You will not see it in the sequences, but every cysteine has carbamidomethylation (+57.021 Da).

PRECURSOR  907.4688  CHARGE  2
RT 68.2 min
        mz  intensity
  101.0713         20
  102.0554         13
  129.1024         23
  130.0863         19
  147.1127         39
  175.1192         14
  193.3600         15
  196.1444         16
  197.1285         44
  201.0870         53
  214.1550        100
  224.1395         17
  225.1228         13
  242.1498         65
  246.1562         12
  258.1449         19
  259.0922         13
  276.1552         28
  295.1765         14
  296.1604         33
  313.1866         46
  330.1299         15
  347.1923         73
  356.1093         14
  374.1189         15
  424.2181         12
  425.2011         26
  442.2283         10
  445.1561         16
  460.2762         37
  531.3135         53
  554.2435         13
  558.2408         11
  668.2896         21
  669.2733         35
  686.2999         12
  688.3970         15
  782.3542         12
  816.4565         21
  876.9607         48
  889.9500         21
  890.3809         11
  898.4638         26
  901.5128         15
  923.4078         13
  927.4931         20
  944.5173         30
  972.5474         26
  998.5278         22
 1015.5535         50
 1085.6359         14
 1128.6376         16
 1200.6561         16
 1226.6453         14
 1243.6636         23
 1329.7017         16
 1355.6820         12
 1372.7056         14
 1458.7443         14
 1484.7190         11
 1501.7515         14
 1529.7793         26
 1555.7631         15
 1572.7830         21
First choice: QLAEEDLAQQR(+0.98)ALAEK (confidence 95%)
Monoisotopic mass: 1812.9218 Da
Precursor error: +0.7 ppm
Intensity explained: 78%
Cleavages seen: 14 of 15
Protein's organism: Homo sapiens
Neutral mass: 1812.923 Da
Stretches of unproven order: Q1-L2
Ions assigned: a1 101.07, immonium E 102.06, y1-H2O 129.10, y1-NH3 130.09, y1 147.11, internal AE 201.09, a2 214.16, b2-H2O 224.14, b2-NH3 225.12, b2 242.15, y2-H2O 258.14, internal EE 259.09, y2 276.16, b3-H2O 295.18, b3-NH3 296.16, b3 313.19, internal AEE 330.13, y3 347.19, internal EED-H2O 356.11, internal EED 374.12, b4-H2O 424.22, b4-NH3 425.20, b4 442.23, internal AEED 445.16, y4 460.28, y5 531.31, b5-NH3 554.24, b6-H2O 668.29, b6-NH3 669.27, b6 686.30, y6 688.40, b7-NH3 782.35, y7 816.46, p-H2O 2+ 898.46, y8-NH3 927.49, y8 944.52, y9-NH3 998.53, y9 1015.55, y10 1128.64, y11-NH3 1226.65, y11 1243.66, y12-NH3 1355.68, y12 1372.71, y13-NH3 1484.72, y13 1501.75, y14-NH3 1555.76, y14 1572.78

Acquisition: Species sampled: Homo sapiens. Conditions of this sample: material: saliva; clinical group: healthy; fraction: 7. The protease here was trypsin. Note that fragmentation was by HCD.